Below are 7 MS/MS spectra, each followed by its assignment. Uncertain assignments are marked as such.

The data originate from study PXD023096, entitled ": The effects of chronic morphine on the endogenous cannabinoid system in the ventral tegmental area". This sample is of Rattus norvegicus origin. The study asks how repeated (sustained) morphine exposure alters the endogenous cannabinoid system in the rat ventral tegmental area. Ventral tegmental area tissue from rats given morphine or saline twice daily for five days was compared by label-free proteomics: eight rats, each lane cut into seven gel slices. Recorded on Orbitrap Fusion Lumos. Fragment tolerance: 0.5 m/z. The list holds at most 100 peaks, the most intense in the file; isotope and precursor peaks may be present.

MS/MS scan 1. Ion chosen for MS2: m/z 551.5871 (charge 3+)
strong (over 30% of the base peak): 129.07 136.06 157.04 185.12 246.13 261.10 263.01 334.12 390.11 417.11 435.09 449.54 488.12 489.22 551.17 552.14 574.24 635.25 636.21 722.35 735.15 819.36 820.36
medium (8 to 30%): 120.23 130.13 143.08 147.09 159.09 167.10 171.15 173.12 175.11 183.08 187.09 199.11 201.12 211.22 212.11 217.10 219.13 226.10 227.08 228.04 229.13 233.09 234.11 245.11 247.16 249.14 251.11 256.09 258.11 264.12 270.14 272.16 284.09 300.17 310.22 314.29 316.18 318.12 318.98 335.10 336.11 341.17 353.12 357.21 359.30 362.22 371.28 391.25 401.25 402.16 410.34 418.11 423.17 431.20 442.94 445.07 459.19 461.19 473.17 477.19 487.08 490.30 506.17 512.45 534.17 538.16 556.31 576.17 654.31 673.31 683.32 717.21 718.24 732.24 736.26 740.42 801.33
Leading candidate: M[Oxidation]DATANDVPSPYEVK
Confidence: 99%
Other possibilities: none
Modifications: oxidation on M1; Intensity explained: 32%; Species: Rattus norvegicus; Observed mass: 1651.739 Da
Peak annotations:
| m/z | ion |
|---|---|
| 129.07 | y1-H2O+ |
| 136.06 | imm(Y) |
| 147.09 | y1+ |
| 229.13 | y2-NH3+ |
| 246.13 | y2+ |
| 263.01 | b2+ |
| 334.12 | b3+ |
| 410.34 | y7++ |
| 435.09 | b4+ |
| 488.12 | b5-H2O+ |
| 506.17 | b5+ |
| 538.16 | y4+ |
| 574.24 | y10++ |
| 635.25 | y5+ |
| 636.21 | y5+ M+1 |
| 722.35 | y6+ |
| 735.15 | b7+ |
| 736.26 | b7+ M+1 |
| 819.36 | y7+ |
| 820.36 | y7+ M+1 |

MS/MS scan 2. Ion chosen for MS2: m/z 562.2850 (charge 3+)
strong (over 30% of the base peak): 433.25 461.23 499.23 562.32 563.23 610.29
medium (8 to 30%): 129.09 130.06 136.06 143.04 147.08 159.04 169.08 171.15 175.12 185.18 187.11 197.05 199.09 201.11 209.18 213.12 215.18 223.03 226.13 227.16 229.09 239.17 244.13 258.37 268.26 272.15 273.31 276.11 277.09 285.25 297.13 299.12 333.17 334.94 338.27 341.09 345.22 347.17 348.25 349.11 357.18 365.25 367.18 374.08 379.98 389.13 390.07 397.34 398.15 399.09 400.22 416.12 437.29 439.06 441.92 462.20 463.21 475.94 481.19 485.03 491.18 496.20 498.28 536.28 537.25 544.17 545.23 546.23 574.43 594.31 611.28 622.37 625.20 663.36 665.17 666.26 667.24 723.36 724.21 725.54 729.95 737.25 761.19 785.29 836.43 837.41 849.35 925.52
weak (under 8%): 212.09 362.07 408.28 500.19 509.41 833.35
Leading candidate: M[Oxidation]QLM[Oxidation]ELAILNGTYR
Confidence: 99%
Other possibilities: none
Modifications: oxidation on M1 and oxidation on M4; Intensity explained: 16%; Species: Rattus norvegicus; Observed mass: 1683.833 Da
Peak annotations:
| m/z | ion |
|---|---|
| 136.06 | imm(Y) |
| 175.12 | y1+ |
| 276.11 | b2+ |
| 338.27 | y2+ |
| 389.13 | b3+ |
| 496.20 | y4+ |
| 536.28 | b4+ |
| 610.29 | y5+ |
| 665.17 | b5+ |
| 666.26 | b5+ M+1 |
| 723.36 | y6+ |
| 836.43 | y7+ |
| 849.35 | b7+ |

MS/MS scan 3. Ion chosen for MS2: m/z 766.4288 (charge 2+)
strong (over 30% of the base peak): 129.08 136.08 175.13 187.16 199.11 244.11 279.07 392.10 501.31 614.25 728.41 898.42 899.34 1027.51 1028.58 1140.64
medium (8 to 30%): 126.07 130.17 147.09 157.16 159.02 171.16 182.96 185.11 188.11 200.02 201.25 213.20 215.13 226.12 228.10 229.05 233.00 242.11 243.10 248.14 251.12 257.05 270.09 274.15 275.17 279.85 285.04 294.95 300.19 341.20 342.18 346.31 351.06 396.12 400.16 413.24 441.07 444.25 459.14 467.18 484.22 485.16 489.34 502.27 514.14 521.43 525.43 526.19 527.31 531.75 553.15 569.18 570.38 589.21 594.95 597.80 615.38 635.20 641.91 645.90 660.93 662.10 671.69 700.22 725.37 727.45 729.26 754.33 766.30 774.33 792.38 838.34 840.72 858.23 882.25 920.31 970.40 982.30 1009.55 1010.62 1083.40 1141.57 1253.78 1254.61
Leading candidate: YDLLEK[Acetyl]NINIVR
Confidence: 99%
Other possibilities: none
Modifications: acetylation on K6; Intensity explained: 38%; Species: Rattus norvegicus; Observed mass: 1530.843 Da
Peak annotations:
| m/z | ion |
|---|---|
| 175.13 | y1+ |
| 251.12 | a2+ |
| 274.15 | y2+ |
| 279.07 | b2+ |
| 392.10 | b3+ |
| 484.22 | y4-NH3+ |
| 501.31 | y4+ |
| 502.27 | y4+ M+1 |
| 614.25 | y5+ |
| 615.38 | y5+ M+1 |
| 728.41 | y6+ |
| 729.26 | y6+ M+1 |
| 898.42 | y7+ |
| 899.34 | y7+ M+1 |
| 1009.55 | y8-H2O+ |
| 1027.51 | y8+ |
| 1028.58 | y8+ M+1 |
| 1140.64 | y9+ |
| 1141.57 | y9+ M+1 |
| 1253.78 | y10+ |
| 1254.61 | y10+ M+1 |

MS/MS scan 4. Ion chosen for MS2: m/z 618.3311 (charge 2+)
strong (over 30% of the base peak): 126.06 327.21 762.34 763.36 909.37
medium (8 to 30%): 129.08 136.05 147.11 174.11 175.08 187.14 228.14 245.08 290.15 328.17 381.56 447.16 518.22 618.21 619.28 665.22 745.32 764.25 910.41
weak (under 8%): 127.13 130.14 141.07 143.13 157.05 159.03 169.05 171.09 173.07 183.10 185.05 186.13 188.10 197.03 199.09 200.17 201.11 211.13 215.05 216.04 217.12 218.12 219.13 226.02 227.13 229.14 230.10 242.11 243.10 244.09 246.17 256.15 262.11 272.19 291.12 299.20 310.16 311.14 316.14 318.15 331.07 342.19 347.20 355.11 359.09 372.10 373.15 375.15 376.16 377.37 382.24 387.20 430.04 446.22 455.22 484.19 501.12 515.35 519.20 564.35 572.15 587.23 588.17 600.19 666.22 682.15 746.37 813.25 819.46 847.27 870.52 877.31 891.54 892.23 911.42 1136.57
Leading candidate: VGK[Acetyl]FPFAANSR
Confidence: 70%
Other possibilities: [Acetyl]-VGKFPFAANSR (30%)
Localization is not certain.
Species: Rattus norvegicus; Observed mass: 1234.648 Da
Peak annotations, assuming the first:
| m/z | ion |
|---|---|
| 129.08 | a2+ |
| 175.08 | y1+ |
| 244.09 | y2-H2O+ |
| 245.08 | y2-NH3+ |
| 262.11 | y2+ |
| 299.20 | a3+ |
| 310.16 | b3-NH3+ |
| 327.21 | b3+ |
| 359.09 | y3-NH3+ |
| 376.16 | y3+ |
| 381.56 | y7++ |
| 447.16 | y4+ |
| 518.22 | y5+ |
| 665.22 | y6+ |
| 666.22 | y6+ M+1 |
| 745.32 | y7-NH3+ |
| 746.37 | y7-NH3+ M+1 |
| 762.34 | y7+ |
| 763.36 | y7+ M+1 |
| 909.37 | y8+ |
| 910.41 | y8+ M+1 |
| 1136.57 | y10+ |

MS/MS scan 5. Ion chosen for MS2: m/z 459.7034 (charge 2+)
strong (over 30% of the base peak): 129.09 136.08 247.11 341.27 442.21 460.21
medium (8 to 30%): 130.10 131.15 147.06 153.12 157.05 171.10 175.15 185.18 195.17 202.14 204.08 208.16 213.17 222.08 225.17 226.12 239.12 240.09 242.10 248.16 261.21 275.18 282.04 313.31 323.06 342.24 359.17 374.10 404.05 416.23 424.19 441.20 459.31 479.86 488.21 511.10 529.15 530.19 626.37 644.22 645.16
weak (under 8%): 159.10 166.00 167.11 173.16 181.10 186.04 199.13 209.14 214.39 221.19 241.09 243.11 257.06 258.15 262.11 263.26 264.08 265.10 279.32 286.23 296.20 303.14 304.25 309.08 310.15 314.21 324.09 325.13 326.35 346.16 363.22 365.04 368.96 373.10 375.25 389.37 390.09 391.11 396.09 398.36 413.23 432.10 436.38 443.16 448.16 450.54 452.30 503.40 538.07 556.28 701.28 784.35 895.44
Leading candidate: [Ammonia-loss]-QYDSTHGK
Confidence: 99%
Other possibilities: none
Modifications: ammonia loss on the N-terminus; Intensity explained: 37%; Species: Rattus norvegicus; Observed mass: 917.392 Da
Peak annotations:
| m/z | ion |
|---|---|
| 129.09 | y1-H2O+ |
| 136.08 | imm(Y) |
| 147.06 | y1+ |
| 204.08 | y2+ |
| 247.11 | a2+ |
| 257.06 | b2-H2O+ |
| 275.18 | b2+ |
| 323.06 | y3-H2O+ or y6++ |
| 341.27 | y3+ |
| 373.10 | b3-NH3+ |
| 390.09 | b3+ |
| 424.19 | y4-H2O+ |
| 442.21 | y4+ |
| 443.16 | y4+ M+1 |
| 529.15 | y5+ |
| 530.19 | y5+ M+1 |
| 644.22 | y6+ |
| 645.16 | y6+ M+1 |

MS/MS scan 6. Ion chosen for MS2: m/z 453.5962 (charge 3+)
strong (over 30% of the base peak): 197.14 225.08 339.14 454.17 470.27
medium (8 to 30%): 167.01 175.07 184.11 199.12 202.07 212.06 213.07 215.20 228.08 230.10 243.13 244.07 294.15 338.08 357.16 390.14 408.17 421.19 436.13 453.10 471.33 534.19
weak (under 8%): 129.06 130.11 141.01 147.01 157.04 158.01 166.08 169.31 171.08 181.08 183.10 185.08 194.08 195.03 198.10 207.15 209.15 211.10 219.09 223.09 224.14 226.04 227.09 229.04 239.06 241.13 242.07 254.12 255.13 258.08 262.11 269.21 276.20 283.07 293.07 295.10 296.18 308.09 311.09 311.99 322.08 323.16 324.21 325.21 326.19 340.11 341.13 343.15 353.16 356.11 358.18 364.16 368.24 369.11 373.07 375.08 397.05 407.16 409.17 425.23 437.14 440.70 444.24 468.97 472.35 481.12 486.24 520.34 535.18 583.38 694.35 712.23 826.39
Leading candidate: none found
Observed mass: 1357.767 Da

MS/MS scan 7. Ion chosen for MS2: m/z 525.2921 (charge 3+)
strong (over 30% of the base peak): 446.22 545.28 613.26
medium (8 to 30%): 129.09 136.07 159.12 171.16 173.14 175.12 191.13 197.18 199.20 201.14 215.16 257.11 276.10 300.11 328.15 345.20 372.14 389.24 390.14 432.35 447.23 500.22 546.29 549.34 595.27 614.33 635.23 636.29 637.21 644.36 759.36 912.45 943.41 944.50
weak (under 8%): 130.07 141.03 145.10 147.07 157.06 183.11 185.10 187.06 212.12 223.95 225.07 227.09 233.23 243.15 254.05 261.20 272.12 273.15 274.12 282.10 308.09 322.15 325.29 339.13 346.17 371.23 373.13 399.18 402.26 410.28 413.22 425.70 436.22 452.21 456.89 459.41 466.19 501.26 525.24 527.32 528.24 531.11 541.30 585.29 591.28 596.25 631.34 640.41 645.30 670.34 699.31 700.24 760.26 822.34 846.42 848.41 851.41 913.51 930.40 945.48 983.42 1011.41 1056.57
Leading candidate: ELM[Oxidation]KLPSDVVTAVR
Confidence: 99%
Other possibilities: none
Modifications: oxidation on M3; Intensity explained: 53%; Species: Rattus norvegicus; Observed mass: 1572.854 Da
Peak annotations:
| m/z | ion |
|---|---|
| 157.06 | y1-H2O+ |
| 173.14 | y3++ |
| 175.12 | y1+ |
| 215.16 | a2+ |
| 225.07 | b2-H2O+ |
| 243.15 | b2+ |
| 257.11 | y2-NH3+ |
| 274.12 | y2+ |
| 328.15 | y3-NH3+ |
| 345.20 | y3+ |
| 372.14 | b3-H2O+ |
| 373.13 | b3-H2O+ M+1 |
| 446.22 | y4+ |
| 447.23 | y4+ M+1 |
| 500.22 | b4-H2O+ |
| 527.32 | y5-H2O+ |
| 545.28 | y5+ |
| 546.29 | y5+ M+1 |
| 613.26 | b5-H2O+ |
| 614.33 | b5-H2O+ M+1 |
| 631.34 | b5+ |
| 644.36 | y6+ |
| 645.30 | y6+ M+1 |
| 759.36 | y7+ |
| 760.26 | y7+ M+1 |
| 846.42 | y8+ |
| 930.40 | b8+ |
| 943.41 | y9+ |
| 944.50 | y9+ M+1 |
| 1056.57 | y10+ |